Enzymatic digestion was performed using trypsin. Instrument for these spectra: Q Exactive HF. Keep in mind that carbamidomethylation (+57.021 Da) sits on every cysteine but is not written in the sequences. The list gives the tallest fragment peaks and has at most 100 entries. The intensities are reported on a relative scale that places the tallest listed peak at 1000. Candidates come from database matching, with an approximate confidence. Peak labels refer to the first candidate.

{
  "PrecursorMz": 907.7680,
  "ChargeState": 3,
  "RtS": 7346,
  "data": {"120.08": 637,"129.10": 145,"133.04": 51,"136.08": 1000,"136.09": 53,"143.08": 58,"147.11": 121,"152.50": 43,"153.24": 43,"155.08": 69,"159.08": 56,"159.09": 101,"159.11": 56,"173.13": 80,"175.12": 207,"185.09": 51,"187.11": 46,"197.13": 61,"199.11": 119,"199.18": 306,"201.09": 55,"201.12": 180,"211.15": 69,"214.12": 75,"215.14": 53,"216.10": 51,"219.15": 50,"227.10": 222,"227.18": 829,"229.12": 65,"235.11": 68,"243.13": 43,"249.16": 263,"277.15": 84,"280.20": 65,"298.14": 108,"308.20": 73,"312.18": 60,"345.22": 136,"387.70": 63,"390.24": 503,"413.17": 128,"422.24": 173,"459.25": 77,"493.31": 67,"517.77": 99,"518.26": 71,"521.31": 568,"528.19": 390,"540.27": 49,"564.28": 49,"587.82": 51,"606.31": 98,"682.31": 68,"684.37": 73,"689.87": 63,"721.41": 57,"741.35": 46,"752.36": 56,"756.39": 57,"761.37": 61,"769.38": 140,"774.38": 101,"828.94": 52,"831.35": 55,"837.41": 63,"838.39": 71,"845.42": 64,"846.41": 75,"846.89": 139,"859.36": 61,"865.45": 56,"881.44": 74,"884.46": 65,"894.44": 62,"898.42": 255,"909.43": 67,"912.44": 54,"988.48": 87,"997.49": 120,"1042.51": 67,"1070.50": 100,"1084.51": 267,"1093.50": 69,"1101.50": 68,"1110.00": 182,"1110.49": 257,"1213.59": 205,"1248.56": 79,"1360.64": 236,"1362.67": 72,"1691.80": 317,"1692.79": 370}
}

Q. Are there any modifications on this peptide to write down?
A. No, nothing to report.

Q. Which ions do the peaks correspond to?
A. 120.08 [immonium F], 136.08 [immonium Y], 159.11 [SV-CO internal], 175.12 [y1], 185.09 [PS internal], 187.11 [SV internal], 199.18 [a2], 201.09 [AE internal], 201.12 [VE-CO internal], 211.15 [IP internal], 227.18 [b2], 229.12 [VE internal], 249.16 [LY-CO internal], 277.15 [LY internal], 312.18 [y2], 390.24 [b3], 413.17 [PDAE internal], 459.25 [y3], 528.19 [PDAED internal], 606.31 [y4], 752.36 [y5-NH3], 769.38 [y5], 837.41 [y13-H2O^2], 846.41 [y13^2], 898.42 [y6], 997.49 [y7], 1084.51 [y8], 1101.50 [y18-NH3^2], 1110.00 [y18^2], 1213.59 [y9], 1360.64 [y10], 1691.80 [y13], 1692.79 [y13 isotope]

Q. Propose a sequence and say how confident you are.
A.
1. LLYIPDAEDPSFFESVEYFFHR (confident)